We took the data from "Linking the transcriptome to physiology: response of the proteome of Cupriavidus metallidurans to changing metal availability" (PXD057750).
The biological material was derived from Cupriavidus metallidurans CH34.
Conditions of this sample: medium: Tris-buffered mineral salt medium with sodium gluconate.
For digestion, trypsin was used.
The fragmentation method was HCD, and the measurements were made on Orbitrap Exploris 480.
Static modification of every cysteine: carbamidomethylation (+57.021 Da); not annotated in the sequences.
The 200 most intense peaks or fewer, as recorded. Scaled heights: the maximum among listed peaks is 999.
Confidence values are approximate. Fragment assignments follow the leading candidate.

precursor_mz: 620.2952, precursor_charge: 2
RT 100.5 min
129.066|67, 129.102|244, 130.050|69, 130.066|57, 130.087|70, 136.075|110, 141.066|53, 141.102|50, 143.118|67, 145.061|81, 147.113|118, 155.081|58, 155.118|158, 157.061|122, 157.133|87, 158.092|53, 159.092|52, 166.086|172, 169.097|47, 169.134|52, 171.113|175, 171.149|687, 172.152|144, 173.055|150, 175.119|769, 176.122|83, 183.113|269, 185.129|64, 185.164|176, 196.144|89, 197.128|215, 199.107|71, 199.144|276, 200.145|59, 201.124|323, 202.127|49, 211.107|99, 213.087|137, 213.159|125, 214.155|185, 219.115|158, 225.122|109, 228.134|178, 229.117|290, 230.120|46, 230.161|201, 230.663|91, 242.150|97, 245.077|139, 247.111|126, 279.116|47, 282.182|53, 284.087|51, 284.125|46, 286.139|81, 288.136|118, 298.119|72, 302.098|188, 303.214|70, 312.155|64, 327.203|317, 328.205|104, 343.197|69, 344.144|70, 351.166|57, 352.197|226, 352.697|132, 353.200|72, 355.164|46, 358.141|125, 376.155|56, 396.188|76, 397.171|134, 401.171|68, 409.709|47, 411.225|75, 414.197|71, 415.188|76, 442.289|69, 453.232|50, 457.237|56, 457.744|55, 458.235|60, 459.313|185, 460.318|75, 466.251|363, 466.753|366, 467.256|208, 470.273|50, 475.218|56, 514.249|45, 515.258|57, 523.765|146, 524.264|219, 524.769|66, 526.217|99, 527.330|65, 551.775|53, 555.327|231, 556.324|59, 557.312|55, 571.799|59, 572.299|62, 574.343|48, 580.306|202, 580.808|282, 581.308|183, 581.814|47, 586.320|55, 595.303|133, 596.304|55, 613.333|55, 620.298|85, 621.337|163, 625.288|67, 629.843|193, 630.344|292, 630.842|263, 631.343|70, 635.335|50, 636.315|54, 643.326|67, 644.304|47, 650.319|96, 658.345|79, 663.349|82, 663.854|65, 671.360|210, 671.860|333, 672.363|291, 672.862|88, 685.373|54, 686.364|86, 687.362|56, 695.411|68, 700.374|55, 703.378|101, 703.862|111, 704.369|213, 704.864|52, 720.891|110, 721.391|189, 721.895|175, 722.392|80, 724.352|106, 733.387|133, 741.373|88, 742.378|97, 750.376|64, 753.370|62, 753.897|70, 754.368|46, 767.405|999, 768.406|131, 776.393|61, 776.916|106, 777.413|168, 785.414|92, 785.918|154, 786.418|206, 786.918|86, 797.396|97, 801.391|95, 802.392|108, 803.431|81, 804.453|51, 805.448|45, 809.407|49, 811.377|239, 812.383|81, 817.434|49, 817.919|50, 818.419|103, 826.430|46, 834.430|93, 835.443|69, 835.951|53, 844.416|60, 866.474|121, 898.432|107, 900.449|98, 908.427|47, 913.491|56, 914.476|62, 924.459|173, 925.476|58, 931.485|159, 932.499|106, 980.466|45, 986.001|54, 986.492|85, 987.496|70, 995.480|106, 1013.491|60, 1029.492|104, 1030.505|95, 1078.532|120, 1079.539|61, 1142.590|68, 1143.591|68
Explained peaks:
158.092,y1-NH3
159.092,Imm-W
175.119,y1
176.122,y1 M+1
288.136,a2
298.119,b2-H2O
453.232,y3
524.264,y4
595.303,y5
596.304,y5 M+1
620.298,parent^2
724.352,y6
811.377,y7
812.383,y7 M+1
924.459,y8
Peptide matches:
- EWLSEAAFMR, 90%
Formula: C56H82N14O16S
Mass error: +0.4 ppm
From protein: Adenylosuccinate lyase (purB, Q1LJ47)
Position in protein: 28-37
Organism: Cupriavidus metallidurans
Order not fixed by the main ion series: E1-W2, F8-M9